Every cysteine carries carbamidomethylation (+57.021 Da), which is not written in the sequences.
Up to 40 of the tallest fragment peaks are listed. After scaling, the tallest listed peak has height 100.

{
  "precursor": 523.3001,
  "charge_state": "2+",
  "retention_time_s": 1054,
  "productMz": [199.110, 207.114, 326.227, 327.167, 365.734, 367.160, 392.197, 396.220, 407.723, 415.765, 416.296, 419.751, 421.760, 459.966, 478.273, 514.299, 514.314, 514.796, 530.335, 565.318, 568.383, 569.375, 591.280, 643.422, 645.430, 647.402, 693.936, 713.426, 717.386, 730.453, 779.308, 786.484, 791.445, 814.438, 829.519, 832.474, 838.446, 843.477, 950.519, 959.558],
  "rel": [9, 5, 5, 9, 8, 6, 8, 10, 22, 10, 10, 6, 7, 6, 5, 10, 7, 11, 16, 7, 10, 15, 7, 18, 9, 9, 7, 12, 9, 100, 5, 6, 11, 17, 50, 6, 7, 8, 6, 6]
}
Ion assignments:
mz,ion
416.296,y(3) +IKR
530.335,y(4) +N
643.422,y(5) +L
730.453,y(6) +S
365.734,y(6)²⁺
829.519,y(7) +V
713.426,y(6)-NH3
514.299,precursor-H2O²⁺
514.796,precursor-NH3²⁺
Putative peptide: SEVSLNIKR
Match confidence: very strong
Close rivals: n/a
Modifications: none
Formula: C44H80N14O15
Theoretical neutral mass: 1044.5928 Da
Explained intensity: 47%
Cleavages seen: 5 of 8
Measured neutral mass: 1044.586 Da

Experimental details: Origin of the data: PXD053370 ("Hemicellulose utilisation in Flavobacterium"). Source organism: Flavobacterium sp. F52. Sample conditions: strain: DSM2064 (UW101); material: whole cells; medium: minimal A medium with glucose. The digest was prepared with trypsin. Acquisition was done on Orbitrap Fusion.